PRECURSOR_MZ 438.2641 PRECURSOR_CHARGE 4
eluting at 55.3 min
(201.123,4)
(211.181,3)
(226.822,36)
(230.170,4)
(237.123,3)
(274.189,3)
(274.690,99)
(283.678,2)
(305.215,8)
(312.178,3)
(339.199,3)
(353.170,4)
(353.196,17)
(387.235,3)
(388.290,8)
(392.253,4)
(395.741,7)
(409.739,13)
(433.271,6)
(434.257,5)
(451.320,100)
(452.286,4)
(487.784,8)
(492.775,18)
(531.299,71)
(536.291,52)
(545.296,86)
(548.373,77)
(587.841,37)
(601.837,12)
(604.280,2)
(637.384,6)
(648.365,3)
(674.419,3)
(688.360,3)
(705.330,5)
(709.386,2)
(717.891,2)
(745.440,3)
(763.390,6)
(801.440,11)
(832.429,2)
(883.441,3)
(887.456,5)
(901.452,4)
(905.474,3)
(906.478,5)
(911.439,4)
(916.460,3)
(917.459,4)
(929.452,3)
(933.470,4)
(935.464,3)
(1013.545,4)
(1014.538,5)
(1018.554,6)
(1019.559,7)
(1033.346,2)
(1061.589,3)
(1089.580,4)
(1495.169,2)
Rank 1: [TMTpro]-EDRLPSSLPK[TMTpro]
Confidence: 0.99
Also possible: -
PTMs: a TMTpro tag on the N-terminus and a TMTpro tag on K10
Formula: C65[13C]14H134N16[15N]4O23
Calculated monoisotopic mass: 1749.0282 Da
Mass error: -0.5 ppm
Intensity explained: 62%
Taxon: Bdellovibrio bacteriovorus
Residues the ladder does not order: D2-R3, P5-S7
Ions assigned:
m/z 451.320: y1
m/z 548.373: y2
m/z 274.690: y2²⁺
m/z 434.257: b1
m/z 353.196: b3²⁺
m/z 409.739: b4²⁺
m/z 1089.580: b7
m/z 545.296: b7²⁺
m/z 601.837: b8²⁺
m/z 688.360: b3-NH3
m/z 801.440: b4-NH3
m/z 492.775: b6-H2O²⁺
m/z 536.291: b7-H2O²⁺
m/z 1061.589: a7
m/z 201.123: internal-SL
m/z 305.215: intact tag

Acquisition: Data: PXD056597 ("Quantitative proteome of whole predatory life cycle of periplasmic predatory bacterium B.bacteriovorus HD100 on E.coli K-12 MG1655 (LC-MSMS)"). Organism(s): Bdellovibrio bacteriovorus HD100. The sample: strain: HD100 and K-12 MG1655; material: cell pellet; genotype: wild type; medium: Ca/HEPES buffer. Proteolysis was carried out with trypsin. Measured on Orbitrap Fusion Lumos.